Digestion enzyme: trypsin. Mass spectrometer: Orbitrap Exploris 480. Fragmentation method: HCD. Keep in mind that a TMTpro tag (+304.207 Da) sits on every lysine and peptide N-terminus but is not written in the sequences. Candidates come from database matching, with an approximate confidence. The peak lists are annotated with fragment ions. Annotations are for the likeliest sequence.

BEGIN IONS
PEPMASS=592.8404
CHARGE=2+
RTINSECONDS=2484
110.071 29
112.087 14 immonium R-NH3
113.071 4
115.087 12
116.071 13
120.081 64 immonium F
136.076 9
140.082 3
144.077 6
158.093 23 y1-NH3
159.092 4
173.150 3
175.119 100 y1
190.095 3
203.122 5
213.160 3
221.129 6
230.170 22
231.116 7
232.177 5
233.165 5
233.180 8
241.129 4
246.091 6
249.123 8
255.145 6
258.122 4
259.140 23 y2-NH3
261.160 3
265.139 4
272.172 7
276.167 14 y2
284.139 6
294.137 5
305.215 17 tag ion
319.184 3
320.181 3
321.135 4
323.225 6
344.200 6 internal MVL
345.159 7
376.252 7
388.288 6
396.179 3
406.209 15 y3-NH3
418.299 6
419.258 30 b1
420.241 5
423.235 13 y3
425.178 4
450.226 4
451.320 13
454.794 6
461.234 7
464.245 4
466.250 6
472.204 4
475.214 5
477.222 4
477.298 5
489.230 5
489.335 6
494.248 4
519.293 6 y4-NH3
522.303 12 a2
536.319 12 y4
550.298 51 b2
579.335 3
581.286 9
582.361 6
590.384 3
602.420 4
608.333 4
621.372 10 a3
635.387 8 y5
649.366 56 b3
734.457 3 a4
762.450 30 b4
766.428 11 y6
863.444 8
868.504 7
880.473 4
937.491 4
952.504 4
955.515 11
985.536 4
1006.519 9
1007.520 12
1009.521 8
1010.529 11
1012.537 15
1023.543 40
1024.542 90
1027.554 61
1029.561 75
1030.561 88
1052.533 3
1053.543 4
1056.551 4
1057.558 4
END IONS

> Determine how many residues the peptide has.
7 amino acid residues.

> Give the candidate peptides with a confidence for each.
NMVLFTR (99%)

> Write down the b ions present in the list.
b1, b2, b3 and b4.

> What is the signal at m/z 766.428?
m/z 766.428, ion y6, the last 6 residues (MVLFTR), charge 1+.